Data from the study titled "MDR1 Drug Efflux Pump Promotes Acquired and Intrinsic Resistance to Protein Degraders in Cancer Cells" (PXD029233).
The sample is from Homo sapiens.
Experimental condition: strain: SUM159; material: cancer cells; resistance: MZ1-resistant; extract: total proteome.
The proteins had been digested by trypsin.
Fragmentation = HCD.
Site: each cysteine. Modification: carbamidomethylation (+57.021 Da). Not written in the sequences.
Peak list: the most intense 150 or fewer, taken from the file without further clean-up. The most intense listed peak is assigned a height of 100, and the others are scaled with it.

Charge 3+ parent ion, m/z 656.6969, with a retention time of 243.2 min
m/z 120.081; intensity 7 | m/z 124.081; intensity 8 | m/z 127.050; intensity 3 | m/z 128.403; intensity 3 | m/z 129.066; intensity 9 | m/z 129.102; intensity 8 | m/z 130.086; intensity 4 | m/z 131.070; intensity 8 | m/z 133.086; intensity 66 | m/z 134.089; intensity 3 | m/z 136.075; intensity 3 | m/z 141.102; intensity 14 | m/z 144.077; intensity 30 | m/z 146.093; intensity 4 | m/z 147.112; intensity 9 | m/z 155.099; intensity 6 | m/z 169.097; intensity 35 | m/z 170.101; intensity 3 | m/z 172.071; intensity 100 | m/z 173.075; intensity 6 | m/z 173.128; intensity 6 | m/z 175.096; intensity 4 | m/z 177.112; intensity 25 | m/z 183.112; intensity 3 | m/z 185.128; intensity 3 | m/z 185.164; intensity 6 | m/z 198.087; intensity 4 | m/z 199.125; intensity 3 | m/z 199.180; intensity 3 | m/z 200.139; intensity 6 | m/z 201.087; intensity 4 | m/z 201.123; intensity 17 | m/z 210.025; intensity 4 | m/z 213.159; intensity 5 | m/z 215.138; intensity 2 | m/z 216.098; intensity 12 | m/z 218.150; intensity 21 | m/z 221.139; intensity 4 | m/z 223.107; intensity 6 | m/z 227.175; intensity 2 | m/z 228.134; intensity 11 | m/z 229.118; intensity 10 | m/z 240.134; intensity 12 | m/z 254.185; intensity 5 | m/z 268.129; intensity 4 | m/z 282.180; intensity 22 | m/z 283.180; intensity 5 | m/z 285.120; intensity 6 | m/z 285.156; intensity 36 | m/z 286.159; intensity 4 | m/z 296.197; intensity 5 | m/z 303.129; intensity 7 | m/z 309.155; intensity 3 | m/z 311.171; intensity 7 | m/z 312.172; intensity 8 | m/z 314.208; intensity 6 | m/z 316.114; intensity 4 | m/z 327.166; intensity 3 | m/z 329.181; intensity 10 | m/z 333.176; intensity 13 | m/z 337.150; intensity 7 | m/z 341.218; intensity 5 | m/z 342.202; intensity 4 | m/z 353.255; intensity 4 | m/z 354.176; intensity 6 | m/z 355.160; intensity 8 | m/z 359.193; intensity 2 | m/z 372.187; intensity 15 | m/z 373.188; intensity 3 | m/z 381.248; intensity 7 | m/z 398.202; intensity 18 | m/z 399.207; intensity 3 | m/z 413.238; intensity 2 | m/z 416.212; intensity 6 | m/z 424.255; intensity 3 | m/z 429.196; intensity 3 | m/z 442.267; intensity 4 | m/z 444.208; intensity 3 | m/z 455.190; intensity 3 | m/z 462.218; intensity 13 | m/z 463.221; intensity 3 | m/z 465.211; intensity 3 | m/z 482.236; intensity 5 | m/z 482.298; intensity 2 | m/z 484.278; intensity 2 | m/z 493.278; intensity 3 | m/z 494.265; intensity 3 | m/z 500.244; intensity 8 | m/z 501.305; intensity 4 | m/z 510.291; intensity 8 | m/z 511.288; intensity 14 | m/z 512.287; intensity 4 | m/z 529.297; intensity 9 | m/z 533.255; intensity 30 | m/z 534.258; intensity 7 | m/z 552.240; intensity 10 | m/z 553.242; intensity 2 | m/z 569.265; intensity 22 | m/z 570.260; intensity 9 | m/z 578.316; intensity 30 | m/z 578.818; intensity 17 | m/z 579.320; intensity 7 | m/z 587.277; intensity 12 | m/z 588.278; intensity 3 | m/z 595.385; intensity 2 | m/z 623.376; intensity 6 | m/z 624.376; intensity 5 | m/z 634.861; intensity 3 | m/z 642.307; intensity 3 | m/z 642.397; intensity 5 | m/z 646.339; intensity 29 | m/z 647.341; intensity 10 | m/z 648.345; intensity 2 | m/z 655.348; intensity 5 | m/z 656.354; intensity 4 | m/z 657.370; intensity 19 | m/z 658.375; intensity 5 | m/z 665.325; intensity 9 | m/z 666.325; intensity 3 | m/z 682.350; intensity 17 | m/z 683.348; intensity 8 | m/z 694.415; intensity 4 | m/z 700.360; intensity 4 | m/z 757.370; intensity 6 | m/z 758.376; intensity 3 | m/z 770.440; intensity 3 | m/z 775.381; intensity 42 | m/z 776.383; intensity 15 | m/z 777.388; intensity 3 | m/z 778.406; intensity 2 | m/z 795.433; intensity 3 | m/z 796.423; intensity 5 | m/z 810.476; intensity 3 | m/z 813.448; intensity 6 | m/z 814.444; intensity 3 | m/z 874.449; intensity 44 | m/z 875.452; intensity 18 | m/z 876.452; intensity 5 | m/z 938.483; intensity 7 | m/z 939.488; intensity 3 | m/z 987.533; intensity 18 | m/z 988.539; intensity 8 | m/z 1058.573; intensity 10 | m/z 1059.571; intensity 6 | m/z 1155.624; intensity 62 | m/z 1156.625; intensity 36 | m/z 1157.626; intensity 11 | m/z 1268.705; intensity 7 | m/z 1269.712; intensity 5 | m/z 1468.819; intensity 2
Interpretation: (carb)-QLSQSLLPAIVELAEDAK
Reliability: strong
Modified residues: carbamylation on the N-terminus | Theoretical neutral mass: 1967.0575 Da | Residues whose order the peaks leave open: none
Matched peaks: 129.10 y1-H2O+ | 130.09 y1-NH3+ | 141.10 int PA-CO | 144.08 a1+ | 147.11 y1+ | 169.10 int PA | 170.10 int PA 13C | 172.07 b1+ | 173.08 b1+ 13C | 185.13 int AI | 185.16 int IV-CO | 198.09 int SQ-H2O | 199.18 int LL-CO | 200.14 y2-H2O+ | 201.09 int AE | 201.12 y2-NH3+ | 213.16 int IV | 216.10 int SQ | 218.15 y2+ | 227.18 int LL | 229.12 int VE | 268.13 b2-NH3+ | 282.18 int LPA | 285.12 int SQS-H2O | 285.16 b2+ | 286.16 b2+ 13C | 296.20 int SLL-H2O | 303.13 int SQS | 311.17 int LSQ-H2O | 314.21 int SLL | 316.11 int AED | 329.18 int LSQ | 333.18 y3+ | 342.20 int IVE | 354.18 b3-H2O+ | 355.16 b3-NH3+ | 372.19 b3+ | 373.19 b3+ 13C | 381.25 int PAIV | 413.24 int AIVE | 416.21 int LSQS | 429.20 int LAED | 442.27 int QSLL | 444.21 y4-H2O+ | 462.22 y4+ | 463.22 y4+ 13C | 482.24 b4-H2O+ | 494.27 y9++ | 500.24 b4+ | 510.29 int PAIVE | 533.26 y5+ | 534.26 y5+ 13C | 569.27 b5-H2O+ | 578.32 y11++ | 578.82 y11++ 13C | 579.32 y11++ 13C2 | 587.28 b5+ | 588.28 b5+ 13C | 623.38 int PAIVEL | 624.38 int PAIVEL 13C | 634.86 y12++ | 646.34 y6+ | 647.34 y6+ 13C | 648.35 y6+ 13C2 | 682.35 b6-H2O+ | 683.35 b6-H2O+ 13C | 700.36 b6+ | 757.37 y7-H2O+ | 758.38 y7-H2O+ 13C | 775.38 y7+ | 776.38 y7+ 13C | 777.39 y7+ 13C2 | 795.43 b7-H2O+ | 796.42 b7-NH3+ | 813.45 b7+ | 814.44 b7+ 13C | 874.45 y8+ | 875.45 y8+ 13C | 876.45 y8+ 13C2 | 987.53 y9+ | 988.54 y9+ 13C | 1058.57 y10+ | 1059.57 y10+ 13C | 1155.62 y11+ | 1156.63 y11+ 13C | 1157.63 y11+ 13C2 | 1268.71 y12+ | 1269.71 y12+ 13C | 1468.82 y14+